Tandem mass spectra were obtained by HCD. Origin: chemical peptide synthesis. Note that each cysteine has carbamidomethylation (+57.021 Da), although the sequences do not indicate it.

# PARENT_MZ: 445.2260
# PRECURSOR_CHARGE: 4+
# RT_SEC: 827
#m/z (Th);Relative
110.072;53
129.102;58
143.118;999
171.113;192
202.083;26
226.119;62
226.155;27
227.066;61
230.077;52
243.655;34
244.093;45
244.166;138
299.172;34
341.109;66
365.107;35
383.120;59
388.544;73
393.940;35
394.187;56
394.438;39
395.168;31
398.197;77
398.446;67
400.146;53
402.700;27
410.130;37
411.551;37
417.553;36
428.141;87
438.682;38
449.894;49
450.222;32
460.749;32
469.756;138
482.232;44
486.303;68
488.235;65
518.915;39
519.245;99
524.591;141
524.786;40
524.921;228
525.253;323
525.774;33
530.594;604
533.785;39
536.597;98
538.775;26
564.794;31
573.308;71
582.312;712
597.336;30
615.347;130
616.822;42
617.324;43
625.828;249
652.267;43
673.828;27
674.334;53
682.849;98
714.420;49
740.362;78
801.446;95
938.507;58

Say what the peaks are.
imm(H) (110.07); y1-H2O (129.10); a2 (143.12); b2 (171.11); internal NS (202.08); internal PQ (226.12); y2-H2O (226.16); internal DN (230.08); y4^2 (243.66); internal QD (244.09); y2 (244.17); b3 (299.17); y10^3 (388.54); y14^4 (402.70); y11^3 (417.55); y8-H2O^2 (460.75); y8^2 (469.76); y4 (486.30); y9^2 (533.79); y14^3 (536.60); y10-H2O^2 (573.31); y10^2 (582.31); y5-H2O (597.34); y5 (615.35); y11-H2O^2 (616.82); y11-H2O^2 13C (617.32); y11^2 (625.83); y12-NH3^2 (674.33); y12^2 (682.85); y6 (714.42); y13^2 (740.36); y7 (801.45); y8 (938.51)

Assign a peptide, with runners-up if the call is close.
GIQDNSPQHSVENKPK, near certain, 99%